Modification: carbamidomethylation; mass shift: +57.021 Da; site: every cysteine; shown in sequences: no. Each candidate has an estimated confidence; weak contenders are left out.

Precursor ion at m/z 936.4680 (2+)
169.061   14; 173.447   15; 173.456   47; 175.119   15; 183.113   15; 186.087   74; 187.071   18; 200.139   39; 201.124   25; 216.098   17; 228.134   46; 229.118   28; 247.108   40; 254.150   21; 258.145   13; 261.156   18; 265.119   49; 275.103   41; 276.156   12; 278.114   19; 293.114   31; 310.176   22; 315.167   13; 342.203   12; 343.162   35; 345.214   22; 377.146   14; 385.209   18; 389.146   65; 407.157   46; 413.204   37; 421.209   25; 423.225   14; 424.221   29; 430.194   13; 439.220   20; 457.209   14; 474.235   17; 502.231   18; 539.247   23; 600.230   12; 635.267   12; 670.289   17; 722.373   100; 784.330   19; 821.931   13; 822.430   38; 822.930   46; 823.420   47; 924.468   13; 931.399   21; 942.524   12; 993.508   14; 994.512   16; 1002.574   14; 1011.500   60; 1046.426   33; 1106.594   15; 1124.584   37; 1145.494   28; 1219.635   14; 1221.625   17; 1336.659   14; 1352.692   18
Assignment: EYNIDLISTTPSVEYK
Match confidence: 99%
Mods: none | Elemental formula: C84H130N18O30 | Calculated monoisotopic mass: 1870.9200 Da | Error: +0.8 ppm | Matched intensity: 42% | Protein: Elongation factor 4 (lepA, Q8RFD1) | Taxon: Fusobacterium nucleatum | Order taken from the database: E1-Y2, P11-V13, Y15-K16
Identified fragments: 265.12 [a2] | 275.10 [b2-H2O] | 293.11 [b2] | 310.18 [y2] | 342.20 [int(IDL)] | 343.16 [int(NID)] | 385.21 [int(TPSV)] | 389.15 [b3-H2O] | 407.16 [b3] | 413.20 [int(PSVE)] | 421.21 [y3-H2O] | 439.22 [y3] | 502.23 [b4-H2O] | 635.27 [b5] | 722.37 [y6] | 823.42 [y7] | 924.47 [y8] | 1011.50 [y9] | 1124.58 [y10] | 1352.69 [y12]

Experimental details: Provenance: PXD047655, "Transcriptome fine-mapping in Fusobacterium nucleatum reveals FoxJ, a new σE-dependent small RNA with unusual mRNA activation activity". The analysed material came from Fusobacterium nucleatum subsp. nucleatum ATCC 23726. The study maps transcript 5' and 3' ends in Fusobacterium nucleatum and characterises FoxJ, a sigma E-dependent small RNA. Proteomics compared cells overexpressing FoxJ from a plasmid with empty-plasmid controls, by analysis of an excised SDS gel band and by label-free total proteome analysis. Sample conditions: strain: ATCC 23726; material: cells; genome: NZ_CP028109.1. Proteolysis: trypsin. The measurements used Orbitrap Fusion as the mass spectrometer and HCD for fragmentation.